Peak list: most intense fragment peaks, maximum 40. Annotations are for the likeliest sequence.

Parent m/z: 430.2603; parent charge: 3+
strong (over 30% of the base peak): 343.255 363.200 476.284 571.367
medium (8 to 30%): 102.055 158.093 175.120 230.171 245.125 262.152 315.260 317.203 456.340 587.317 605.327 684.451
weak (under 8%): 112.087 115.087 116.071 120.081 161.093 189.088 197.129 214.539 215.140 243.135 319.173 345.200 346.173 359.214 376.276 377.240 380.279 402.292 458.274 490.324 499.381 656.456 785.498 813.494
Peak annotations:
- 175.120: y1
- 262.152: y2
- 363.200: y3
- 476.284: y4
- 605.327: y5
- 343.255: b1
- 456.340: b2
- 571.367: b3
- 684.451: b4
- 813.494: b5
- 158.093: y1-NH3
- 245.125: y2-NH3
- 346.173: y3-NH3
- 458.274: y4-H2O
- 587.317: y5-H2O
- 315.260: a1
- 656.456: a4
- 785.498: a5
- 161.093: internal TS-CO
- 189.088: internal TS
- 197.129: internal LT-H2O
- 215.140: internal LT
- 243.135: internal LE
- 102.055: Imm-E
- 112.087: Imm-R-NH3
- 230.171: intact tag
Assignment: (+229.16)-LLDLELTSR - almost certain, 99%
PTMs: a TMT 6/10/11-plex tag on the N-terminus
Formula: C54[13C]4H102N13[15N]O18
Theoretical neutral mass: 1287.7601 Da
Intensity explained: 87%
Bond coverage: 8 of 8
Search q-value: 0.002
Protein match: Small ribosomal subunit protein bS1m (MRPS28, Q9Y2Q9)
Species: Homo sapiens

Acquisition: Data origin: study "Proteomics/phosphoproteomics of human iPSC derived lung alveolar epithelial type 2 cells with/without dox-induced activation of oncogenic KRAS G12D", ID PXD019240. Sample origin: Homo sapiens. Experimental condition: strain: iPSC line with NKX2-1 GFP and SFTPC tdTomato reporters; material: iPSC-derived alveolar epithelial type 2 cells; genotype: doxycycline-inducible KRAS G12D in AAVS1; extract: whole proteome; tmt mix: doxycycline vs vehicle. Proteins were proteolysed with trypsin. Analysis was carried out on Q Exactive HF-X. Note that fragments of known charge are reported as if singly charged.